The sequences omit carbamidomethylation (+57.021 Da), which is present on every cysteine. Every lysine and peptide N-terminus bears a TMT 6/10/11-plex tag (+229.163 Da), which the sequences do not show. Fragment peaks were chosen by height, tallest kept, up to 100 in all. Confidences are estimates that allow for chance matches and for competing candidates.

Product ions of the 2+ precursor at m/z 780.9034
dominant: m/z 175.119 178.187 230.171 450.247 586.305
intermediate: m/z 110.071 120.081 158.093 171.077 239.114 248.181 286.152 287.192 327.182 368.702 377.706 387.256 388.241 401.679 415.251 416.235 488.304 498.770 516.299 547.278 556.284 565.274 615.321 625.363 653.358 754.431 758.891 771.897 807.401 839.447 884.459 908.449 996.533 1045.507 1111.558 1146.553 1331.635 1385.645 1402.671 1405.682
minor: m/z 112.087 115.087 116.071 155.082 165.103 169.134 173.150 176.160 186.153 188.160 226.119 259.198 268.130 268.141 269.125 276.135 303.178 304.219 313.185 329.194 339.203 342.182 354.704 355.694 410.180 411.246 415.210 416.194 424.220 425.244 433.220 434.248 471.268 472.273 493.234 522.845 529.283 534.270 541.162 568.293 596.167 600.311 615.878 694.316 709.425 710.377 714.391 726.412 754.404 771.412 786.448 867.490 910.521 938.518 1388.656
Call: GQTHTLEDFQR, 0.99
Precursor error: +1.8 ppm
Share of listed intensity explained: 55%
Cleavages seen: 10 of 10
Source protein: 3-hydroxyacyl-CoA dehydrogenase type-2 (HSD17B10, Q99714)
Position in protein: 106-116
Protein's organism: Homo sapiens
Precursor neutral mass: 1559.792 Da
Order not shown by the fragments: none
Fragment assignments: 175.12 -> y1, 303.18 -> y2, 450.25 -> y3, 565.27 -> y4, 694.32 -> y5, 807.40 -> y6, 908.45 -> y7, 1045.51 -> y8, 1146.55 -> y9, 287.19 -> b1, 415.25 -> b2, 516.30 -> b3, 653.36 -> b4, 754.40 -> b5, 377.71 -> b5²⁺, 867.49 -> b6, 434.25 -> b6²⁺, 996.53 -> b7, 498.77 -> b7²⁺, 1111.56 -> b8, 556.28 -> b8²⁺, 158.09 -> y1-NH3, 286.15 -> y2-NH3, 433.22 -> y3-NH3, 368.70 -> b5-H2O²⁺, 425.24 -> b6-H2O²⁺, 547.28 -> b8-H2O²⁺, 259.20 -> a1, 387.26 -> a2, 488.30 -> a3, 625.36 -> a4, 726.41 -> a5, 771.90 -> parent-H2O²⁺, 239.11 -> internal-TH, 276.14 -> internal-FQ, 110.07 -> H immonium, 112.09 -> R-NH3 immonium, 120.08 -> F immonium, 230.17 -> whole tag

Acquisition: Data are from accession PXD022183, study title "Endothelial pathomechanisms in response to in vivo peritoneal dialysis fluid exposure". Organism(s): Homo sapiens. Enzyme used for proteolysis: trypsin. Spectra from Q Exactive, fragmentation method HCD.